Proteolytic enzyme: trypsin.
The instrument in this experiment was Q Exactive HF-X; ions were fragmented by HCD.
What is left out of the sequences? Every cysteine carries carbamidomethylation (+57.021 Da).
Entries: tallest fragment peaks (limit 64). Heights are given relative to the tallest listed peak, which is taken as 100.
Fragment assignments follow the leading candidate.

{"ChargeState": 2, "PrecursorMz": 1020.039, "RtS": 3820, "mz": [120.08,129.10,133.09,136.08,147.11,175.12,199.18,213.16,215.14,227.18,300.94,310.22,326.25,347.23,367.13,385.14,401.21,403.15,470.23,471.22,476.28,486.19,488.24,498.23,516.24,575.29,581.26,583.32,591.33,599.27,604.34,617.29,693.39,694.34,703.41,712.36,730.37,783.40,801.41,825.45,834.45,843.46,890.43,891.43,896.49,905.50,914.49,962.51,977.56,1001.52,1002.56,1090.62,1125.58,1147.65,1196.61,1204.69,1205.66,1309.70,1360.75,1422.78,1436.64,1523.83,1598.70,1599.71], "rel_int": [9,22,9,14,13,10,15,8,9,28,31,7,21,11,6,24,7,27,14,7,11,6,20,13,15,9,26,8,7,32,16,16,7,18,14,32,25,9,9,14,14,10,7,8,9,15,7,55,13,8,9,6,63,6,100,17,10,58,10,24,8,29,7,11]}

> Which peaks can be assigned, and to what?
147.11 (y1) | 347.23 (y3) | 476.28 (y4) | 604.34 (y5) | 703.41 (y6) | 834.45 (y7) | 905.50 (y8) | 962.51 (y9) | 1125.58 (y10) | 1196.61 (y11) | 1309.70 (y12) | 1422.78 (y13) | 1523.83 (y14) | 403.15 (b4) | 516.24 (b5) | 617.29 (b6) | 730.37 (b7) | 843.46 (b8) | 914.49 (b9) | 129.10 (y1-H2O) | 385.14 (b4-H2O) | 498.23 (b5-H2O) | 599.27 (b6-H2O) | 712.36 (b7-H2O) | 825.45 (b8-H2O) | 896.49 (b9-H2O) | 488.24 (a5) | 199.18 (internal-LI-CO) | 215.14 (internal-IT) | 227.18 (internal-LI) | 136.08 (imm(Y))

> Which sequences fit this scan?
* EGTDITLIAYGAMVQESLK: high, 99%

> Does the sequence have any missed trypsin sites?
No missed cleavages.

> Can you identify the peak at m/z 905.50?
m/z 905.50: y8, the last 8 residues (AMVQESLK), charge 1+.

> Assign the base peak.
The ion y11 gives the peak at m/z 1196.61; it corresponds to the last 11 residues (AYGAMVQESLK), charge 1+.

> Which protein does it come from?
Alpha-ketoacid dehydrogenase subunit beta (pdhB, A0A1D2LSI4, Brochothrix thermosphacta), residues 201 to 219.